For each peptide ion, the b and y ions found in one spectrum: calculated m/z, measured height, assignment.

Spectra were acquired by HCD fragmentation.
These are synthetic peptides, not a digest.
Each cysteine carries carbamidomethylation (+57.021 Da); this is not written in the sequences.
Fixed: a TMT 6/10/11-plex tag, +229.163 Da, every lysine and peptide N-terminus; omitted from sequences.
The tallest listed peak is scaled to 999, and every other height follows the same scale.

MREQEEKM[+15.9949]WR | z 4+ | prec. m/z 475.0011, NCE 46
<pre>
175.119   999 (y1)
259.160   210 (b2²⁺)
323.681   100 (b3²⁺)
361.211   569 (b1)
387.710   180 (b4²⁺)
452.231   270 (b5²⁺)
463.924   80 (b7³⁺)
516.753   300 (b6²⁺)
646.354   270 (b3)
695.382   30 (b7²⁺)
774.413   90 (b4)
903.456   130 (b5)
1032.498   160 (b6)
</pre>

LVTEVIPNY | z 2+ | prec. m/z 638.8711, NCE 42
<pre>
182.081   30 (y1)
296.124   100 (y2)
343.254   190 (b1)
393.177   120 (y3)
442.323   180 (b2)
543.370   170 (b3)
672.413   999 (b4)
771.481   340 (b5)
884.565   40 (b6)
</pre>

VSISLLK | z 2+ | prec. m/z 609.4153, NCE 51
<pre>
329.239   849 (b1)
376.276   519 (y1)
416.271   999 (b2)
489.360   220 (y2)
529.355   340 (b3)
602.444   80 (y3)
616.387   529 (b4)
689.476   100 (y4)
729.471   70 (b5)
889.592   40 (y6)
</pre>

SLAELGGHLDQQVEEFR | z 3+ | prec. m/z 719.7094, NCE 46
<pre>
175.119   410 (y1)
317.202   330 (b1)
322.187   360 (y2)
430.286   390 (b2)
451.230   100 (y3)
497.780   70 (b8²⁺)
501.323   519 (b3)
554.322   20 (b9²⁺)
580.273   70 (y4)
611.835   60 (b10²⁺)
630.366   999 (b4)
675.864   10 (b11²⁺)
679.341   80 (y5)
743.450   210 (b5)
800.472   410 (b6)
807.400   50 (y6)
857.493   470 (b7)
935.458   140 (y7)
1050.485   100 (y8)
1163.569   60 (y9)
</pre>

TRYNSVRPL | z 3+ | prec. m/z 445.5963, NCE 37
<pre>
132.102   20 (y1)
229.155   999 (y2)
244.163   285 (b2²⁺)
325.695   41 (b3²⁺)
331.218   184 (b1)
343.203   112 (y6²⁺)
382.716   194 (b4²⁺)
385.256   398 (y3)
426.232   703 (b5²⁺)
475.766   438 (b6²⁺)
484.324   173 (y4)
487.319   20 (b2)
502.785   61 (y8²⁺)
553.817   92 (b7²⁺)
571.356   469 (y5)
650.382   61 (b3)
685.399   306 (y6)
764.425   10 (b4)
848.462   163 (y7)
851.457   31 (b5)
950.526   41 (b6)
</pre>

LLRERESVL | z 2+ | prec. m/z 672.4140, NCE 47
<pre>
132.102   140 (y1)
231.170   380 (y2)
343.254   999 (b1)
371.245   90 (b4²⁺)
444.749   50 (y7²⁺)
449.295   220 (b5²⁺)
456.338   599 (b2)
501.291   40 (y8²⁺)
513.817   150 (b6²⁺)
557.333   110 (b7²⁺)
603.346   270 (y5)
606.867   90 (b8²⁺)
612.439   120 (b3)
732.389   130 (y6)
741.482   250 (b4)
1001.574   50 (y8)
</pre>

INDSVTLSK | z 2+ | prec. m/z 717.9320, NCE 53
<pre>
343.254   470 (b1)
376.276   210 (y1)
457.297   230 (b2)
463.308   210 (y2)
572.324   999 (b3)
576.392   50 (y3)
659.356   290 (b4)
677.440   30 (y4)
758.425   50 (b5)
859.472   20 (b6)
</pre>

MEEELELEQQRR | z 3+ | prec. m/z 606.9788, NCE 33
<pre>
175.119   599 (y1)
294.172   599 (y4²⁺)
415.236   999 (y6²⁺)
536.299   599 (y8²⁺)
619.296   200 (b3)
748.339   599 (b4)
822.909   200 (b11²⁺)
861.423   200 (b5)
990.465   200 (b6)
</pre>

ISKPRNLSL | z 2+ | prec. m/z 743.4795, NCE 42
<pre>
132.102   40 (y1)
219.134   110 (y2)
343.254   999 (b1)
430.286   480 (b2)
520.853   350 (b5²⁺)
528.840   60 (y7²⁺)
572.356   80 (y8²⁺)
577.874   340 (b6²⁺)
634.416   200 (b7²⁺)
677.932   260 (b8²⁺)
699.415   899 (y6)
787.544   210 (b3)
1056.673   120 (y7)
1143.705   729 (y8)
</pre>

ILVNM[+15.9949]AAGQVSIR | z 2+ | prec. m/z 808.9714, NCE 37
<pre>
175.119   460 (y1)
288.203   80 (y2)
343.254   999 (b1)
375.235   80 (y3)
456.338   799 (b2)
474.303   50 (y4)
555.407   370 (b3)
602.362   30 (y5)
659.383   120 (y6)
669.450   270 (b4)
730.421   150 (y7)
801.458   360 (y8)
816.485   40 (b5)
887.522   30 (b6)
958.559   20 (b7)
1015.581   30 (b8)
1062.536   40 (y10)
1143.639   30 (b9)
1161.604   30 (y11)
1274.688   40 (y12)
1329.740   20 (b11)
</pre>

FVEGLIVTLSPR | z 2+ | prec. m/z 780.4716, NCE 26
<pre>
272.172   150 (y2)
359.204   230 (y3)
377.239   719 (b1)
476.307   599 (b2)
573.336   200 (y5)
592.356   180 (y11²⁺)
605.350   749 (b3)
672.404   240 (y6)
775.455   380 (b5)
785.488   290 (y7)
888.539   360 (b6)
955.594   739 (y9)
987.608   310 (b7)
1084.636   500 (y10)
1088.655   160 (b8)
1183.704   999 (y11)
1201.739   130 (b9)
1288.771   410 (b10)
</pre>